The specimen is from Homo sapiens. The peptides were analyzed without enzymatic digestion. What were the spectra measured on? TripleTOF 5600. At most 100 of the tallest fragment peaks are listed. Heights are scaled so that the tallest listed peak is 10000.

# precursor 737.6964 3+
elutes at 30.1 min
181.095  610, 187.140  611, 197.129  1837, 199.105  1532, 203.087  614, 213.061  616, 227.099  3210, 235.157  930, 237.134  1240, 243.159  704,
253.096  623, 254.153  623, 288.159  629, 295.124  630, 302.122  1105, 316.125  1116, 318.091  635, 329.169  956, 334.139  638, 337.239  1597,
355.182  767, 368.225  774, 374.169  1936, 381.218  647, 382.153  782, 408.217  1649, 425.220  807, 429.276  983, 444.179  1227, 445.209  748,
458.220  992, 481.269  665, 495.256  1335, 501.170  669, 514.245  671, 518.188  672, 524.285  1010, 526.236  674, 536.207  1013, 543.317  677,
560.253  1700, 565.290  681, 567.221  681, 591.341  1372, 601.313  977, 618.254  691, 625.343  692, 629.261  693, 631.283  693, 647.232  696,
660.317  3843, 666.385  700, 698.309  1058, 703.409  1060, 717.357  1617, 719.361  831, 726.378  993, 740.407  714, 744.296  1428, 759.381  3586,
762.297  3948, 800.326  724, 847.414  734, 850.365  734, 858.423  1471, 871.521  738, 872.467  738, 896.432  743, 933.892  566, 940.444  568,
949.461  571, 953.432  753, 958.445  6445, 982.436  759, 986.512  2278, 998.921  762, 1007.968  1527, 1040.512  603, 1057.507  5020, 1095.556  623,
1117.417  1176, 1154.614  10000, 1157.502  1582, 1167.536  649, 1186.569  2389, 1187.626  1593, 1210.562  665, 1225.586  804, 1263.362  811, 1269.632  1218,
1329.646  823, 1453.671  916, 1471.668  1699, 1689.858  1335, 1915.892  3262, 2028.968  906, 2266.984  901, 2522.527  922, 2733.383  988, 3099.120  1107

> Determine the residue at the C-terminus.
The residue is lysine (K).

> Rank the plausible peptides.
VPVPEFADSDPANIVHDFNK
Estimated probability: 99%

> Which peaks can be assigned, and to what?
197.129 b2, 334.139 internal-FAD, 408.217 y3, 445.209 internal-PEFA, 660.317 y5, 740.407 b7, 759.381 y6, 872.467 y7, 949.461 y17-H2O 2+, 958.445 y17 2+, 986.512 y8, 1007.968 y18 2+, 1040.512 y9-NH3, 1057.507 b10, 1154.614 y10, 1225.586 b12, 1269.632 y11, 1453.671 y13-H2O, 1471.668 y13, 1915.892 y17

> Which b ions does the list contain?
b2, b7, b10 and b12.